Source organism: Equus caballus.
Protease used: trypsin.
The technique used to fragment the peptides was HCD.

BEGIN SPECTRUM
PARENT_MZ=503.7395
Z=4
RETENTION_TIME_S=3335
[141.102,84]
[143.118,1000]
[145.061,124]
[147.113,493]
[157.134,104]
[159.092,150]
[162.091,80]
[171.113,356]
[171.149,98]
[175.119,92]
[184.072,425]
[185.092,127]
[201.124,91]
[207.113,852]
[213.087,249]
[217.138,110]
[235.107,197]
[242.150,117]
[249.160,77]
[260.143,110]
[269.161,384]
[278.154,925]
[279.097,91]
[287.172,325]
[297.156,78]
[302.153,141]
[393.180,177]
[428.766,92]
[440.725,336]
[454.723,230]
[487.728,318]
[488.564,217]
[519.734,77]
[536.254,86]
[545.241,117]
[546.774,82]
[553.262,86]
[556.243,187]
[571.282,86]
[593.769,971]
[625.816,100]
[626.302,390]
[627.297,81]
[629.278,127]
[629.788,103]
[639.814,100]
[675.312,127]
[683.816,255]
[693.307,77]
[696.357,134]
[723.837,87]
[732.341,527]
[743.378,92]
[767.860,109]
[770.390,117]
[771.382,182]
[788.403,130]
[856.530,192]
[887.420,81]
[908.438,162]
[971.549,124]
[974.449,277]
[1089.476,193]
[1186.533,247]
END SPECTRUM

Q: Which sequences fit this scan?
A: GSGIYAPDSPRAFHYDMK
Probability correct: 99%

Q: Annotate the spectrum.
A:
| m/z | ion |
|---|---|
| 278.154 | y2 |
| 732.341 | y12²⁺ |
| 147.113 | y1 |
| 184.072 | b3-H2O |
| 626.302 | y10²⁺ |
| 683.816 | y11²⁺ |
| 488.564 | y12³⁺ |
| 556.243 | y4 |
| 393.180 | y3 |
| 145.061 | b2 |
| 260.143 | y2-H2O |
| 767.860 | y13²⁺ |
| 297.156 | b4-H2O |
| 693.307 | y5 |

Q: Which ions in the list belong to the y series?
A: y1, y2, y3, y4, y5, y10, y11, y12 and y13.